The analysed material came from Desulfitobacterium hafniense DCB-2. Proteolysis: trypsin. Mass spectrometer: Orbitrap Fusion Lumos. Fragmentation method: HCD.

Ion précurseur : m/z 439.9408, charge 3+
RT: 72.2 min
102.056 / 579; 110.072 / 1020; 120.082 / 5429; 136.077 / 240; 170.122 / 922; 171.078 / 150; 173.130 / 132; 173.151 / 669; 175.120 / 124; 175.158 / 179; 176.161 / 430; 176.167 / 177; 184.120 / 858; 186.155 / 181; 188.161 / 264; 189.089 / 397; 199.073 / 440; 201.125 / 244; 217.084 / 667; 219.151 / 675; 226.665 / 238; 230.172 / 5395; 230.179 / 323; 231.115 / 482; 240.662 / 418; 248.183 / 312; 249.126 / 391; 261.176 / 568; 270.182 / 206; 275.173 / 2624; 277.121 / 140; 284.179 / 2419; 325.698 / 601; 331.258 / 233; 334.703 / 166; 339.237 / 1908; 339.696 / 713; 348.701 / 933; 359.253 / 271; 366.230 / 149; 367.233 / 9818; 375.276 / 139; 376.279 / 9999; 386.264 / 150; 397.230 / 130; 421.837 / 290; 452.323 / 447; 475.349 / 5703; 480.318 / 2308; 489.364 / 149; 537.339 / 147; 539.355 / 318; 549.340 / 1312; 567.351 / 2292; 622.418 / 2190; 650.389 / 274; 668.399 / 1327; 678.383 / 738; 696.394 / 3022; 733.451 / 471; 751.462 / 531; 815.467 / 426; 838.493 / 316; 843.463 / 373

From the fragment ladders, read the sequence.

Precursor neutral mass is 1316.801 Da (m/z 439.9408, charge state 3+).

y-ion series, C-terminus onward, starting at 19.018 (water plus a proton):
y1 376.279: +357.261 = K(+229.16)
y2 475.349: +99.070 = V
y3 622.418: +147.069 = F
y4 751.462: +129.044 = E
y5 838.493: +87.031 = S
Whole peptide (MH+) minus the last y ion: 479.31 = a gap consistent with H + L/I, after taking off the terminal +229.16

b ladder, starting at 1.007 for a proton, read from the N-terminus:
b1 367.233: +366.226 = H with the terminal +229.16
b2 480.318: +113.085 = L/I
b3 567.351: +87.033 = S
b4 696.394: +129.043 = E
b5 843.463: +147.069 = F
Interval from the last b ion to the full peptide (MH+ less H2O): 456.33 = a gap consistent with K(+229.16) + V

Match = (+229.16)-HLSEFVK(+229.16), mass (calc.) = 1316.786 Da. These steps cannot tell L from I.

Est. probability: 0.99
Explained peaks: {"imm(E)": 102.056, "imm(H)": 110.072, "imm(F)": 120.082, "LS-28 internal": 173.130, "b1^2": 184.120, "SE-28 internal": 189.089, "SE-18 internal": 199.073, "LS internal": 201.125, "SE internal": 217.084, "tag ion": 230.172, "b2^2": 240.662, "EF-28 internal": 249.126, "b3-18^2": 275.173, "EF internal": 277.121, "b3^2": 284.179, "a1": 339.237, "b4-18^2": 339.696, "b4^2": 348.701, "y1-17": 359.253, "b1": 367.233, "y1": 376.279, "a2": 452.323, "y2": 475.349, "b2": 480.318, "a3": 539.355, "b3-18": 549.340, "b3": 567.351, "y3": 622.418, "a4": 668.399, "b4-18": 678.383, "b4": 696.394, "y4-18": 733.451, "y4": 751.462, "a5": 815.467, "y5": 838.493, "b5": 843.463}